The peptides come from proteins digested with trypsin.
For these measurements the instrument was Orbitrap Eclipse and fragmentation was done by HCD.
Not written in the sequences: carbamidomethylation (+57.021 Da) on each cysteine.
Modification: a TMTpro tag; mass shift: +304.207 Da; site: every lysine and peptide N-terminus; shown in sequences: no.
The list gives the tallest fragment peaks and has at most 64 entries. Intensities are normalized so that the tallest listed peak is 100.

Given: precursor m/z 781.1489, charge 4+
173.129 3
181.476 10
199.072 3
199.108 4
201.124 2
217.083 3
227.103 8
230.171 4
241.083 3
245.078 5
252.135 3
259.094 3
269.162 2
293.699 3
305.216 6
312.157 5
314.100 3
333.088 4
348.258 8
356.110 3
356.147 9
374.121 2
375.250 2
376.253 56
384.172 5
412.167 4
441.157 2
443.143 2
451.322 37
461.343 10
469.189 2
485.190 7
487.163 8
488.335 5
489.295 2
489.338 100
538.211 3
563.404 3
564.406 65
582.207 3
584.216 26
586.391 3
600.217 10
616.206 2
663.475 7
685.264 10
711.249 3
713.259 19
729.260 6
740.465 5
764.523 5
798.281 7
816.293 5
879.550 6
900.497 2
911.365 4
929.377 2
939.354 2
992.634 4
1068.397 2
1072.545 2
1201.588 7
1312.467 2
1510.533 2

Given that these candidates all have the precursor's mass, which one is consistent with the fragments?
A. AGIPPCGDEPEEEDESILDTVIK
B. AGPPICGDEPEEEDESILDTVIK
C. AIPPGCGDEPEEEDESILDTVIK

C

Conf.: confident
Matched peaks:
- y1, 451.32
- y2, 564.41
- y3, 663.48
- y4, 764.52
- y5, 879.55
- y6, 992.63
- b1, 376.25
- b2, 489.34
- b3, 586.39
- b5, 740.47
- b6, 900.50
- b8, 1072.55
- b9, 1201.59
- a1, 348.26
- a2, 461.34
- internal SI-28, 173.13
- internal ES-18, 199.07
- internal EP-28, 199.11
- internal SI, 201.12
- internal ES, 217.08
- internal EP, 227.10
- internal EE-18, 241.08
- internal DE, 245.08
- internal PPG, 252.14
- internal EE, 259.09
- internal CGD, 333.09
- internal EED-18, 356.11
- internal EPE, 356.15
- internal EED, 374.12
- internal PPGC, 412.17
- internal PPGCG, 469.19
- internal EPEE, 485.19
- internal PGCGD, 487.16
- internal PPGCGD, 584.22
- internal PEEED, 600.22
- internal PGCGDE, 616.21
- internal PEEEDE, 729.26
- cleaved tag, 305.22